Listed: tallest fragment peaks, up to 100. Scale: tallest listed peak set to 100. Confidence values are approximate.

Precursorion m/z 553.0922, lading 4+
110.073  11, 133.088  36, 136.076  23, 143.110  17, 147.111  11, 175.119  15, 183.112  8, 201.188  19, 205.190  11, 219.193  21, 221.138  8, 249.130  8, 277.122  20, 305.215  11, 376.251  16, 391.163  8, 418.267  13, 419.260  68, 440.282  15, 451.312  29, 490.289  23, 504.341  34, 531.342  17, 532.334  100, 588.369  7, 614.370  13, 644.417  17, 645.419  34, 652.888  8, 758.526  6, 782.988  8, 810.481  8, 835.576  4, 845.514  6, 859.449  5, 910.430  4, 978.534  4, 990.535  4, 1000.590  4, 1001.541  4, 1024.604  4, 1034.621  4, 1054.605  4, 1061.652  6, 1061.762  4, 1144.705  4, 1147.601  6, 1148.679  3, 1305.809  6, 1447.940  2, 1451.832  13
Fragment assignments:
175.119 → y1+ +R
418.267 → y4++ +DLK[iTRAQ8plex]
531.342 → y6++ +LI
588.369 → y7++ +N
652.888 → y8++ +E
1451.832 → y9+ +F
419.260 → b1+ +[iTRAQ8plex]-N
532.334 → b2+ +L
645.419 → b3+ +L
1034.621 → b6+ +IFE
1148.679 → b7+ +N
504.341 → a2+
Potential peptides: {"[iTRAQ8plex]-NLLIFENLIDLK[iTRAQ8plex]R": "99%"}
Modifications: an iTRAQ 8-plex tag on the N-terminus and an iTRAQ 8-plex tag on K12
Elemental formula: C88[13C]14H173N25[15N]2O26
Theoretical neutral mass: 2208.3455 Da
Error: -2.6 ppm
Share of listed intensity explained: 43%
Bonds covered: 9 of 12
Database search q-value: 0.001
Protein's organism: Homo sapiens
Precursor neutral mass: 2208.340 Da
Order taken from the database: D10-K12

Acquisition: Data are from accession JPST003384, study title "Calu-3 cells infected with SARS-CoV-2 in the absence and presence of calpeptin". This sample is of Homo sapiens origin. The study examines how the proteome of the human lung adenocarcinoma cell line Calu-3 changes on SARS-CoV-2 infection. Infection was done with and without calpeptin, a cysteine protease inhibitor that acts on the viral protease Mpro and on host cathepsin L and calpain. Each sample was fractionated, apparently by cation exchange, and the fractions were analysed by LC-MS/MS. Recorded for this sample: strain: Calu-3; material: cells. Protease used: trypsin. Analysis was carried out on TripleTOF 5600.